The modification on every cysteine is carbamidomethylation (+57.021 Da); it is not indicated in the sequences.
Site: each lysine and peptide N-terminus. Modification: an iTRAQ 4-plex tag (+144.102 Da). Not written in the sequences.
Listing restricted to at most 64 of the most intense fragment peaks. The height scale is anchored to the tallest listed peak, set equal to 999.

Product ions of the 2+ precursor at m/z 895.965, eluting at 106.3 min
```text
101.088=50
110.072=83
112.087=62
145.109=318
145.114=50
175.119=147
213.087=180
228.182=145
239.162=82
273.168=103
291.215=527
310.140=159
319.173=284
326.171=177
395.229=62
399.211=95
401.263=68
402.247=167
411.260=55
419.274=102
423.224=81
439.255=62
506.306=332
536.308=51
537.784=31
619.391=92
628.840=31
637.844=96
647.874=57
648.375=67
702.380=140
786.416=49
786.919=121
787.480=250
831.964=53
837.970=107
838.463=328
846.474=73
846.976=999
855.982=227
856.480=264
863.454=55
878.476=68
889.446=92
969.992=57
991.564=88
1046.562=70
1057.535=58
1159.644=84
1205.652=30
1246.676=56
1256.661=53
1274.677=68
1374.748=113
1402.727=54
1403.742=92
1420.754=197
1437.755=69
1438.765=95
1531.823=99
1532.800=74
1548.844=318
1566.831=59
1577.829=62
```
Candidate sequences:
- QGS[Phospho]FRGFPALSQK | 99%
Modified residues: phosphorylation on S3 | Chemical formula: C72[13C]6H124N21[15N]2O23P | Monoisotopic mass: 1789.9120 Da | Explained intensity: 44% | Cleavages seen: 8 of 12 | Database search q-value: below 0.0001 | Precursor neutral mass: 1789.915 Da | Residues whose order the peaks leave open: G2-S3, F4-R5, G6-F7, P8-A9
What each peak is: 112.087 Imm-R-NH3, 145.109 tag ion, 273.168 b1, 291.215 y1, 399.211 b3-H3PO4, 401.263 y2-H2O, 402.247 y2-NH3, 419.274 y2, 506.306 y3, 537.784 b9-H3PO4++, 619.391 y4, 637.844 b11-H3PO4++, 647.874 y10++, 648.375 y10++ isotope, 702.380 b5-H3PO4, 787.480 y6, 846.976 parent-H3PO4++, 991.564 y8, 1274.677 b11-H3PO4, 1402.727 b12-H3PO4

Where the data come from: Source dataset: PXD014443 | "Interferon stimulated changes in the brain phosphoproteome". Sample source (organism): Mus musculus. enzyme=trypsin. Instrument | Q Exactive.